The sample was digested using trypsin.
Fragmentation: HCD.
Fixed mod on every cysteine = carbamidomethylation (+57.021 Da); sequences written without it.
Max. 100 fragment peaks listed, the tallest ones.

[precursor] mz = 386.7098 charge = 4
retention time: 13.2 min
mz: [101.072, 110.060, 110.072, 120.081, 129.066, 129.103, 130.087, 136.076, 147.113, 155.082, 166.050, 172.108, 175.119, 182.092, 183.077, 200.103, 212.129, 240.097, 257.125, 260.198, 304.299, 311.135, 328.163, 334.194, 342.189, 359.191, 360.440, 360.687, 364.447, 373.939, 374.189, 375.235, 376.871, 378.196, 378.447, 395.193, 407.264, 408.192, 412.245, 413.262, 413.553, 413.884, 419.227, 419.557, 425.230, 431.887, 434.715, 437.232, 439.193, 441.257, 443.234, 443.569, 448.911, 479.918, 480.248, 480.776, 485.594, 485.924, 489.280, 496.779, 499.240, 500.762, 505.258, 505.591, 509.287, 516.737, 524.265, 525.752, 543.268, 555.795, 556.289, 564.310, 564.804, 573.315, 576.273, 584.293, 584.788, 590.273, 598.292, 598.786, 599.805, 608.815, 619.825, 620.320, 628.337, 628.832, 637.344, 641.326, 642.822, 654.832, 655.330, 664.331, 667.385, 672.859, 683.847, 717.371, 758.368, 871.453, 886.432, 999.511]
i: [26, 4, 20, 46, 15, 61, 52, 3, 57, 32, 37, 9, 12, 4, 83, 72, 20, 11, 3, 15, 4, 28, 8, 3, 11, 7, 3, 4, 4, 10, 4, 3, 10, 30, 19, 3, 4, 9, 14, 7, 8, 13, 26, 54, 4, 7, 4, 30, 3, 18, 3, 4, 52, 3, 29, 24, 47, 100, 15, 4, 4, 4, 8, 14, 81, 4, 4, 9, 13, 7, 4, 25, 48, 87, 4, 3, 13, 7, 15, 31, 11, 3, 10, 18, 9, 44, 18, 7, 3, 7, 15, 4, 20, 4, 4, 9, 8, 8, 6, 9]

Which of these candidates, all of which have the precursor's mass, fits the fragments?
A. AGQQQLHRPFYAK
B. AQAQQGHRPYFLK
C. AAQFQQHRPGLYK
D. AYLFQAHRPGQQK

Best fit: B
The number of matched b and y ions is 3 for A, 15 for B, 3 for C and 1 for D.

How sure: 99%
Annotated peaks:
147.113	y1 +K
260.198	y2 +L
407.264	y3 +F
667.385	y5 +PY
334.194	y5 2+
412.245	y6 2+ +R
480.776	y7 2+ +H
509.287	y8 2+ +G
573.315	y9 2+ +Q
637.344	y10 2+ +Q
425.230	y10 3+
672.859	y11 2+ +A
448.911	y11 3+
200.103	b2 +AQ
642.822	b11 2+
129.103	y1-H2O
130.087	y1-NH3
564.804	y9-NH3 2+
628.832	y10-NH3 2+
182.092	b2-H2O
183.077	b2-NH3
172.108	a2
257.125	internal QQ
328.163	internal QAQ
408.192	internal PYF
101.072	immonium Q
110.072	immonium H
120.081	immonium F
136.076	immonium Y